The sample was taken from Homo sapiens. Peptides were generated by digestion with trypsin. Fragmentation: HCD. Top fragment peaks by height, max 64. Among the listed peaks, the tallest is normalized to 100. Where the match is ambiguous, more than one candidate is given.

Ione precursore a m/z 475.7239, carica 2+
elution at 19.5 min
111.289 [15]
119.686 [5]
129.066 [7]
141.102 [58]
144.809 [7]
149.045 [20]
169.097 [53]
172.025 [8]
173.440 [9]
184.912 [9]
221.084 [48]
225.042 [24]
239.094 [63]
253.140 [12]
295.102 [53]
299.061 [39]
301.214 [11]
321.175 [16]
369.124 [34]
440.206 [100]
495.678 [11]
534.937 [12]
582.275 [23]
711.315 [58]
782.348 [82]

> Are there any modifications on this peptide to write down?
No, there is none to report.

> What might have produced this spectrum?
APAESSSSSK
Certainty: 99%

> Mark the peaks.
141.102 a2; 169.097 b2; 321.175 y3; 440.206 y9 2+; 582.275 y6; 711.315 y7; 782.348 y8

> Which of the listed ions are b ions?
b2.

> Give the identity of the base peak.
m/z 440.206 corresponds to y9 2+, i.e. the last 9 residues (PAESSSSSK), charge 2+.

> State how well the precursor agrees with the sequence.
Since the calculated m/z is 475.7249, the error works out to -2.1 ppm.